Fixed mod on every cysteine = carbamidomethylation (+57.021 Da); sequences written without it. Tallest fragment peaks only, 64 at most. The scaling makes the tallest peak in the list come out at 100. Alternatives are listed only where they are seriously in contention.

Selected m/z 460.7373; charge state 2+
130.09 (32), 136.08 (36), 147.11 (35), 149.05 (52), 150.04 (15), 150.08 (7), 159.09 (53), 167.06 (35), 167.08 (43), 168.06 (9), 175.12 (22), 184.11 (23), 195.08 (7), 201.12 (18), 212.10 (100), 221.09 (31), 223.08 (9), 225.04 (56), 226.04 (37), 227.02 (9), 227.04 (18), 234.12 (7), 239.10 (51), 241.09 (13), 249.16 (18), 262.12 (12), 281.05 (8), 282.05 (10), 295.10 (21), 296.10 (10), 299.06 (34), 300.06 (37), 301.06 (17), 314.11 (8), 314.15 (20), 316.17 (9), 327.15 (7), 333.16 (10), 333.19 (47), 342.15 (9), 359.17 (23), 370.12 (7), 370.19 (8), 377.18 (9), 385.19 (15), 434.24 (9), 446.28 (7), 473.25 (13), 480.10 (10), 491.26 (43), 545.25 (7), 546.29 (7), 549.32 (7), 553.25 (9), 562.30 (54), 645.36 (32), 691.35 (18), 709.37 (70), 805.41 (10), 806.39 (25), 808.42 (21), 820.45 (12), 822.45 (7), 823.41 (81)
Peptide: PNFAGTWK - confident
Modified residues: none
Elemental formula: C44H61N11O11
Calculated mass: 919.4552 Da
Matched intensity: 46%
Species: Mus musculus
Order not shown by the fragments: none
Peak identities:
130.09 32 y1-NH3+
136.08 36 none
147.11 35 y1+
149.05 52 none
150.04 15 none
150.08 7 none
159.09 53 W immonium
167.06 35 none
167.08 43 none
168.06 9 none
175.12 22 none
184.11 23 a2+
195.08 7 b2-NH3+
201.12 18 none
212.10 100 b2+
221.09 31 none
223.08 9 none
225.04 56 none
226.04 37 none
227.02 9 none
227.04 18 none
234.12 7 internal-NF-CO
239.10 51 none
241.09 13 none
249.16 18 none
262.12 12 internal-NF
281.05 8 none
282.05 10 none
295.10 21 none
296.10 10 none
299.06 34 none
300.06 37 none
301.06 17 none
314.11 8 none
314.15 20 none
316.17 9 y2-NH3+
327.15 7 none
333.16 10 internal-NFA
333.19 47 y2+
342.15 9 b3-NH3+
359.17 23 b3+
370.12 7 none
370.19 8 none
377.18 9 internal-FAGT
385.19 15 none
434.24 9 y3+
446.28 7 none
473.25 13 y4-H2O+
480.10 10 none
491.26 43 y4+
545.25 7 none
546.29 7 none
549.32 7 none
553.25 9 none
562.30 54 y5+
645.36 32 none
691.35 18 y6-H2O+
709.37 70 y6+
805.41 10 y7-H2O+
806.39 25 y7-NH3+
808.42 21 none
820.45 12 none
822.45 7 none
823.41 81 y7+

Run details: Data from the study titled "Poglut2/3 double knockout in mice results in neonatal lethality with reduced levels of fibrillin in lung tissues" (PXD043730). Sample source (organism): Mus musculus. Digest: trypsin. MS2 spectra: HCD, acquired on Q Exactive.